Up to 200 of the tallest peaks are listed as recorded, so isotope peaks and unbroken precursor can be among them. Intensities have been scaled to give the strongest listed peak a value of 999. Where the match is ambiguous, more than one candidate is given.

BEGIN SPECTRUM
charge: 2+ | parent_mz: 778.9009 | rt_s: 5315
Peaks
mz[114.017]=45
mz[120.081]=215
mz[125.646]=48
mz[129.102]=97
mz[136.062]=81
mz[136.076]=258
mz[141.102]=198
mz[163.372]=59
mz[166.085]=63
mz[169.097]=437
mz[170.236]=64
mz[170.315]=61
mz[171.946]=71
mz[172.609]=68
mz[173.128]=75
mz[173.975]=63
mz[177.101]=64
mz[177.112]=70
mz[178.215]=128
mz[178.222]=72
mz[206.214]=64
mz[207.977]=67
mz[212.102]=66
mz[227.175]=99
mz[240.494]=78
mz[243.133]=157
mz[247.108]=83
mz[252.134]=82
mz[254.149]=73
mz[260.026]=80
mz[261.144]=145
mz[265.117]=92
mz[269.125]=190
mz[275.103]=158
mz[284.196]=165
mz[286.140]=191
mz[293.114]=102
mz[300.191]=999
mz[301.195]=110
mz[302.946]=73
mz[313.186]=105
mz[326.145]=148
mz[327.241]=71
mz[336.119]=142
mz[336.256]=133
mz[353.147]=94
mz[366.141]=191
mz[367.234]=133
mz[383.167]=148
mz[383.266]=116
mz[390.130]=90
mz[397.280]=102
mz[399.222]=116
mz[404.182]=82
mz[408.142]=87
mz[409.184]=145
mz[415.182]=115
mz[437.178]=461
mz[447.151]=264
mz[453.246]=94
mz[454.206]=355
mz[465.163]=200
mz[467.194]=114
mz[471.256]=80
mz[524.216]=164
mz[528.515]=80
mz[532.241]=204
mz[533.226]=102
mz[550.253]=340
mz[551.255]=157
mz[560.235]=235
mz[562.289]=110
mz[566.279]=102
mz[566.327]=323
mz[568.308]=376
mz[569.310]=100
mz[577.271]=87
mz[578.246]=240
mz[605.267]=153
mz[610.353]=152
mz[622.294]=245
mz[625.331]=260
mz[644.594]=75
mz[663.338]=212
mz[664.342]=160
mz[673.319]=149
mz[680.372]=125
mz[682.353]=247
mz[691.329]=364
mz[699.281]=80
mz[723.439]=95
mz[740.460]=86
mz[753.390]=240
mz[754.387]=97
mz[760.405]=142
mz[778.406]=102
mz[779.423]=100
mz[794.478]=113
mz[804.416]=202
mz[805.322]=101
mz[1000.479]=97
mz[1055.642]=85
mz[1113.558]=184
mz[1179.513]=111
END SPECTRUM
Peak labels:
- 300.19: y(3)
- 471.26: y(5)
- 568.31: y(6)
- 625.33: y(7)
- 682.35: y(8)
- 753.39: y(9)
- 293.11: b(2)
- 408.14: b(3)
- 465.16: b(4)
- 578.25: b(5)
- 691.33: b(6)
- 804.42: b(7)
- 275.10: b(2)-H2O
- 390.13: b(3)-H2O
- 447.15: b(4)-H2O
- 560.24: b(5)-H2O
- 673.32: b(6)-H2O
- 265.12: a(2)
- 550.25: a(5)
- 663.34: a(6)
- 212.10: internal GGP
- 269.13: internal PGN
- 284.20: internal GIL
- 286.14: internal DGI
- 326.15: internal GPGN
- 336.12: internal YDG
- 397.28: internal GILI
- 399.22: internal DGIL
- 136.08: imm. Y
- 301.20: y(3)+i
- 551.26: a(5)+i
- 569.31: y(6)+i
- 664.34: a(6)+i
- 754.39: y(9)+i
Proposed peptide: EYDGILIAGGPGNPAL (very strong, 99%)
Mods: none
Elemental formula: C70H109N17O23
Calculated monoisotopic mass: 1555.7882 Da
Precursor mass error: -0.6 ppm
Explained intensity: 45%
Backbone bonds with an ion: 11 of 15
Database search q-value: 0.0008
Source protein: Carbamoyl-phosphate synthase [ammonia], mitochondrial (CPS1, P31327)
Position in protein: 255-270
Organism: Homo sapiens
Neutral mass: 1555.787 Da

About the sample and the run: Sample organism: Homo sapiens. Conditions of this sample: extract: HLA-I bound peptides (immunoprecipitation). Note that the peptides were measured with no protease digestion. Recorded with HCD fragmentation (instrument: Orbitrap Fusion Lumos).